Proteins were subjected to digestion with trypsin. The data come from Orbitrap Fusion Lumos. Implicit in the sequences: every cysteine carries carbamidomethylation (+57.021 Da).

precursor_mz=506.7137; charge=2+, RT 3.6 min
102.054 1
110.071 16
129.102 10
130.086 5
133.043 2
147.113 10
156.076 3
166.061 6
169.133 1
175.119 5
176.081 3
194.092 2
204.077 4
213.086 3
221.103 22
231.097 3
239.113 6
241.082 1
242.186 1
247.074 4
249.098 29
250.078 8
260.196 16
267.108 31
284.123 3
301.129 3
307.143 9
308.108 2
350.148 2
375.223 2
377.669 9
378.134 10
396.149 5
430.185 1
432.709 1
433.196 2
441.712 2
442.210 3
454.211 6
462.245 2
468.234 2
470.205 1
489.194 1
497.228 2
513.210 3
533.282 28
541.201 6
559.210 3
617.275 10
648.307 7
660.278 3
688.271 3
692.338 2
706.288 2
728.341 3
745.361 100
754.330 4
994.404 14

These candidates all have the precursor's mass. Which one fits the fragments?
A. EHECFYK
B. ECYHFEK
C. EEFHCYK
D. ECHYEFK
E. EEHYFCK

Best fit: E
Matching b and y ions: 4 for A, 1 for B, 4 for C, 1 for D and 9 for E.

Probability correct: 0.99
Annotation: 147.113 = y1, 307.143 = y2, 454.211 = y3, 617.275 = y4, 754.330 = y5, 377.669 = y5^2, 396.149 = b3, 559.210 = b4, 706.288 = b5, 129.102 = y1-H2O, 130.086 = y1-NH3, 241.082 = b2-H2O, 378.134 = b3-H2O, 541.201 = b4-H2O, 688.271 = b5-H2O, 102.054 = a1, 231.097 = a2, 110.071 = imm. H, 133.043 = imm. C(cam)